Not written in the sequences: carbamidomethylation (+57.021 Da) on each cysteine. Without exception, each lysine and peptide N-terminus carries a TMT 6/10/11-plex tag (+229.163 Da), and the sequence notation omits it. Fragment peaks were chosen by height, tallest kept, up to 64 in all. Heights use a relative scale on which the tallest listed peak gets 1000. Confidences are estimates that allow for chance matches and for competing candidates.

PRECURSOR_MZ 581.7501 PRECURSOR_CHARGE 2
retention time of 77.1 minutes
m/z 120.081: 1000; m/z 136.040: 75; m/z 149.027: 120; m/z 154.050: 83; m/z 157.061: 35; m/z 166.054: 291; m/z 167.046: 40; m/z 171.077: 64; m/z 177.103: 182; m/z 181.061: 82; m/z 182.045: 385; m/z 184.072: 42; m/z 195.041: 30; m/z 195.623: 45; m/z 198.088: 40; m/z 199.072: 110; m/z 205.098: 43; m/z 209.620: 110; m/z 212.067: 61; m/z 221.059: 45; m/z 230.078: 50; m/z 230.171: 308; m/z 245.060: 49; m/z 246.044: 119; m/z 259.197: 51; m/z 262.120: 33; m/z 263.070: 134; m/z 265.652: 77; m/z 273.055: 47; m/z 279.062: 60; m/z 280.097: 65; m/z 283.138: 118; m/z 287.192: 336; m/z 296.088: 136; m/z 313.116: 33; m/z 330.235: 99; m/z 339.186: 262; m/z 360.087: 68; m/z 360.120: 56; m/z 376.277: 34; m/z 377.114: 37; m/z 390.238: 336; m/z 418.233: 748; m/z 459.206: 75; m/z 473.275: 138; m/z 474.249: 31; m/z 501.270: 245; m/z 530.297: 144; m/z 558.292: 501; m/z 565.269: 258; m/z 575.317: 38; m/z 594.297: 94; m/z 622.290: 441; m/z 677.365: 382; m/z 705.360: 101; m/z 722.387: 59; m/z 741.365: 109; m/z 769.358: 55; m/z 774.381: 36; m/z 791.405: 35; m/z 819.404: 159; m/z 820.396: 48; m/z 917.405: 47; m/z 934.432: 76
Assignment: GMM(ox)GFNNM(ox) (98%)
PTMs: oxidation on M3 and oxidation on M8; Chemical formula: C44[13C]4H76N11[15N]O15S3; Calculated mass: 1161.4820 Da; Measured neutral mass: 1161.486 Da
Peak labels:
m/z 120.081: 1000 immonium F; m/z 136.040: 75 unassigned; m/z 149.027: 120 unassigned; m/z 154.050: 83 unassigned; m/z 157.061: 35 unassigned; m/z 166.054: 291 y1; m/z 167.046: 40 unassigned; m/z 171.077: 64 unassigned; m/z 177.103: 182 int. GF-CO; m/z 181.061: 82 unassigned; m/z 182.045: 385 unassigned; m/z 184.072: 42 unassigned; m/z 195.041: 30 unassigned; m/z 195.623: 45 unassigned; m/z 198.088: 40 unassigned; m/z 199.072: 110 unassigned; m/z 205.098: 43 int. GF; m/z 209.620: 110 unassigned; m/z 212.067: 61 unassigned; m/z 221.059: 45 unassigned; m/z 230.078: 50 unassigned; m/z 230.171: 308 whole tag; m/z 245.060: 49 unassigned; m/z 246.044: 119 unassigned; m/z 259.197: 51 a1; m/z 262.120: 33 int. FN; m/z 263.070: 134 y2-NH3; m/z 265.652: 77 unassigned; m/z 273.055: 47 unassigned; m/z 279.062: 60 unassigned; m/z 280.097: 65 y2; m/z 283.138: 118 unassigned; m/z 287.192: 336 b1; m/z 296.088: 136 unassigned; m/z 313.116: 33 unassigned; m/z 330.235: 99 unassigned; m/z 339.186: 262 unassigned; m/z 360.087: 68 unassigned; m/z 360.120: 56 unassigned; m/z 376.277: 34 unassigned; m/z 377.114: 37 y3-NH3; m/z 390.238: 336 a2; m/z 418.233: 748 b2; m/z 459.206: 75 unassigned; m/z 473.275: 138 unassigned; m/z 474.249: 31 unassigned; m/z 501.270: 245 b3-CH4SO; m/z 530.297: 144 unassigned; m/z 558.292: 501 b4-CH4SO; m/z 565.269: 258 b3; m/z 575.317: 38 unassigned; m/z 594.297: 94 a4; m/z 622.290: 441 b4; m/z 677.365: 382 unassigned; m/z 705.360: 101 b5-CH4SO; m/z 722.387: 59 unassigned; m/z 741.365: 109 a5; m/z 769.358: 55 b5; m/z 774.381: 36 unassigned; m/z 791.405: 35 unassigned; m/z 819.404: 159 b6-CH4SO; m/z 820.396: 48 unassigned; m/z 917.405: 47 unassigned; m/z 934.432: 76 unassigned

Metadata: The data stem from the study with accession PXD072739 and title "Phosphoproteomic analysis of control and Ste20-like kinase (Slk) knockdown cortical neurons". This sample is of Mus musculus origin. The sample: material: cultured cortical neurons; time: 14-15 days in vitro; medium: Basal Medium Eagle with B-27, FBS, glucose, L-glutamine; extract: phosphopeptide enrichment; mixed conditions: control vector (channels 126-128C) and Slk knockdown shRNA (channels 129N-131). The digestion used trypsin. Peptides were fragmented with HCD and the spectra were recorded on Q Exactive.